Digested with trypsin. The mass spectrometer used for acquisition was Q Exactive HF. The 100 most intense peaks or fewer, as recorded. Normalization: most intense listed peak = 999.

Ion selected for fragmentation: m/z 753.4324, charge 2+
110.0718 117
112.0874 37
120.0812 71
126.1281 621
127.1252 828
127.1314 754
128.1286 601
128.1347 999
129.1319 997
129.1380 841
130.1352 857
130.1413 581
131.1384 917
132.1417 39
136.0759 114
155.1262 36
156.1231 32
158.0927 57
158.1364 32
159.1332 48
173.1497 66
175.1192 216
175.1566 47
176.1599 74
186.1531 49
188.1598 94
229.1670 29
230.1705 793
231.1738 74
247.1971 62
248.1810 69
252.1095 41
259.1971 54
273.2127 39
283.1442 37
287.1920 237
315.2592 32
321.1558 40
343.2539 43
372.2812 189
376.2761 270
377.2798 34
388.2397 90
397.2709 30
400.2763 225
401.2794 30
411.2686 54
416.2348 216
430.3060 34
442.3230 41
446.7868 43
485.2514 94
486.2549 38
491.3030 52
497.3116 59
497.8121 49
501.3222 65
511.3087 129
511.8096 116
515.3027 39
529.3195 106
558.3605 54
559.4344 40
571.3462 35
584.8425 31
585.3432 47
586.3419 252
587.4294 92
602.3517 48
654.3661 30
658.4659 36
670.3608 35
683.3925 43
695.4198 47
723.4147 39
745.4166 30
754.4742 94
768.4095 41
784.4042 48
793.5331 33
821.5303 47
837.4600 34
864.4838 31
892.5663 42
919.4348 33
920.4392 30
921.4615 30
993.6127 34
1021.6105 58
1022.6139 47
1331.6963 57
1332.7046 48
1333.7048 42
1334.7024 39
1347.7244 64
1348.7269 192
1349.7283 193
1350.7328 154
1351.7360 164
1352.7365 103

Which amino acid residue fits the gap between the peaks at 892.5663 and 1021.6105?
The gap is 129.0442, which matches glutamate (E), residue mass 129.0426.

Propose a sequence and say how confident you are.
#1 [+229.1629]-K[+229.1629]AYAEFYR, probability 0.99

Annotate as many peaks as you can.
Imm-R-17 112.0874, Imm-F 120.0812, reporter ion 126.1281, reporter ion 127.1252, reporter ion 127.1314, reporter ion 128.1286, reporter ion 128.1347, reporter ion 129.1319, reporter ion 129.1380, reporter ion 130.1352, reporter ion 130.1413, reporter ion 131.1384, reporter ion isotope 132.1417, Imm-Y 136.0759, y1-17 158.0927, y1 175.1192, whole tag 230.1705, whole tag isotope 231.1738, y2-17 321.1558, b4^2 446.7868, y3 485.2514, y3 isotope 486.2549, b5^2 511.3087, b5^2 isotope 511.8096, a1 559.4344, b6^2 584.8425, b1 587.4294, b2 658.4659, a3 793.5331, b3 821.5303, b4 892.5663, y7 919.4348, y7 isotope 920.4392, a5 993.6127, b5 1021.6105, b5 isotope 1022.6139

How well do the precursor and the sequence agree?
theoretical_mz=753.4295; error=+3.9 ppm.

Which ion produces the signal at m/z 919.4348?
The peak at m/z 919.4348 is assigned to y7, which represents the last 7 residues (AYAEFYR), charge 1+.

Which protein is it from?
Cytochrome c oxidase subunit 6C (Cox6c, Q9CPQ1), residues 48 to 55.